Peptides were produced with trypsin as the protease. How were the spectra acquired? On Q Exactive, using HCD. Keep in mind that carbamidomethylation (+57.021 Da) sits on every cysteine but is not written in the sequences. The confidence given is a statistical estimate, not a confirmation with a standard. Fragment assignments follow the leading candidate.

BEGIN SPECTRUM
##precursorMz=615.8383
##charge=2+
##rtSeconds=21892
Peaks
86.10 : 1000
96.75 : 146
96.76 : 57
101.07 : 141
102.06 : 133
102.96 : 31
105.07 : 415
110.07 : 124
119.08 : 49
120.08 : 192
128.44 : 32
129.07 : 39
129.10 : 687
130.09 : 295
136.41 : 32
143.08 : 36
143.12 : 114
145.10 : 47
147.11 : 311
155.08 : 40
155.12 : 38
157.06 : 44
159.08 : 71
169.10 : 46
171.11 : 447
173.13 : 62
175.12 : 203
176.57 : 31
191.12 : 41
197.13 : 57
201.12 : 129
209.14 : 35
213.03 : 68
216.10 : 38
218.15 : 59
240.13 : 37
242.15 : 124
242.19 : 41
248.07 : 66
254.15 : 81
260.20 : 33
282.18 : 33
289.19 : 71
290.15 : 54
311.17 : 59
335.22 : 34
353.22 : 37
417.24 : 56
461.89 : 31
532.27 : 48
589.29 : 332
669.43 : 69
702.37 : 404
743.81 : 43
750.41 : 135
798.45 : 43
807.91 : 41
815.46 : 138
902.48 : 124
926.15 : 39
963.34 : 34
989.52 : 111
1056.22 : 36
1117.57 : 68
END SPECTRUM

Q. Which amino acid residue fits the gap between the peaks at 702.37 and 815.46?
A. The step is 113.09; leucine or isoleucine (L/I) has residue mass 113.08 and matches it.

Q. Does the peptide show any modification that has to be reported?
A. The answer is no.

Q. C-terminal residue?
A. Arginine (R).

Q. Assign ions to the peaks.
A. 175.12 (y1 +R); 417.24 (y3 +IE); 532.27 (y4 +D); 589.29 (y5 +G); 702.37 (y6 +L); 815.46 (y7 +L); 902.48 (y8 +S); 989.52 (y9 +S); 1117.57 (y11 +GA); 171.11 (b2 +IG); 242.15 (b3 +A); 311.17 (b4-H2O); 143.12 (a2); 101.07 (internal-GA-CO); 129.07 (internal-GA); 159.08 (internal-AS); 173.13 (internal-SL-CO); 201.12 (internal-SL); 216.10 (internal-GAS); 86.10 (imm(L/I)); 102.06 (imm(E))

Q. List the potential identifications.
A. IGASSLLGDIER
P(correct): 0.99
Close rivals: nothing close

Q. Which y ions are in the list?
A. y1, y3, y4, y5, y6, y7, y8, y9 and y11.

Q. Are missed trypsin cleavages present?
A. No.